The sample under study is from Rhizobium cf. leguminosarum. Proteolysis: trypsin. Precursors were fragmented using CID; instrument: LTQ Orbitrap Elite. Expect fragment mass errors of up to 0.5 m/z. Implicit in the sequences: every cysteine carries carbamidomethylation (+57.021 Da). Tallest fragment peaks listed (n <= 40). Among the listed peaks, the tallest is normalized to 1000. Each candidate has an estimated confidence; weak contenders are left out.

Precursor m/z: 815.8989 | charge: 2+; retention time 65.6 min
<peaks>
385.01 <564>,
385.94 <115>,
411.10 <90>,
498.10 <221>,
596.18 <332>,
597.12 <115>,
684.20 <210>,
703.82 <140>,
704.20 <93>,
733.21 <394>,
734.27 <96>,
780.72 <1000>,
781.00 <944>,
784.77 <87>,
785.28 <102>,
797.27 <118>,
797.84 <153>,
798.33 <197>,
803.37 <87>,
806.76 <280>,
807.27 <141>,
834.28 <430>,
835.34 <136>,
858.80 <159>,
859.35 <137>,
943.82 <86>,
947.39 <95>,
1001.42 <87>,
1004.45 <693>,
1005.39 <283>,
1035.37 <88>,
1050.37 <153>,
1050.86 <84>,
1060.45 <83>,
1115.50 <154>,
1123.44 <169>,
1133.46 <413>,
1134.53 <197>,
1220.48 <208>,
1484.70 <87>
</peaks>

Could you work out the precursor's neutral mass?
The m/z less the proton mass (1.00728), all multiplied by 2, is 1629.783 Da.

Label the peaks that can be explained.
ion	m/z
y_3	411.10
y_5	596.18
y_6	733.21
y_7	834.28
y_8	947.39
y_9	1004.45
y_10	1133.46
y_12^2	703.82
b_3	385.01
b_4	498.10
b_6	684.20
b_7	797.27
b_9	1035.37
b_11	1220.48
b_13	1484.70
y_10-18	1115.50
precursor-18^2	806.76
b_3+i	385.94
y_5+i	597.12
y_6+i	734.27
y_7+i	835.34
y_9+i	1005.39
y_10+i	1134.53

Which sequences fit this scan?
(-17.03)-QICLEGLTHGQTYK
Estimated confidence: very strong

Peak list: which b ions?
b3, b4, b6, b7, b9, b11 and b13.

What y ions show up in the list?
y3, y5, y6, y7, y8, y9, y10 and y12.